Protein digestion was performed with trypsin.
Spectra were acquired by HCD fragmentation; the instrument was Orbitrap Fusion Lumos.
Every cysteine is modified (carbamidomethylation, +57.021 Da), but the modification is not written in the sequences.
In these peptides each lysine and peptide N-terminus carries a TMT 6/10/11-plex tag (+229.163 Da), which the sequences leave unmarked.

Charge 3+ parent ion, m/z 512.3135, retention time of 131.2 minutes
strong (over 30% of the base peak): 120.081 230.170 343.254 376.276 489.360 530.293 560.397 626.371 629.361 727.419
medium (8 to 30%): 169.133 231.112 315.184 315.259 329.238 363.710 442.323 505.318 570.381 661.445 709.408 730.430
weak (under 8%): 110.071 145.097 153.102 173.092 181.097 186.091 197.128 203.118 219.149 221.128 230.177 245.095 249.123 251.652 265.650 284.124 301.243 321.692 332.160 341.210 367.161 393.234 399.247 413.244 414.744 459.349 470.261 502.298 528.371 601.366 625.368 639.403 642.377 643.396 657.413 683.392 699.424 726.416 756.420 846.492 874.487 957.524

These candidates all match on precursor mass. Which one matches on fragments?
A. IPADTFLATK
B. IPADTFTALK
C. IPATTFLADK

Pick B, IPADTFTALK. Compare the matched b and y ions: 6 for A, 8 for B and 2 for C.

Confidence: near certain
Ion assignments: 120.08 = imm F; 145.10 = internal-TA-CO; 173.09 = internal-TA; 221.13 = internal-TF-CO; 230.17 = whole tag; 231.11 = internal-TF-H2O; 249.12 = internal-TF; 284.12 = internal-PAD; 315.26 = a1; 343.25 = b1; 376.28 = y1; 489.36 = y2; 560.40 = y3; 626.37 = b4; 661.45 = y4; 699.42 = a5; 709.41 = b5-H2O; 727.42 = b5; 846.49 = a6; 874.49 = b6; 957.52 = b7-H2O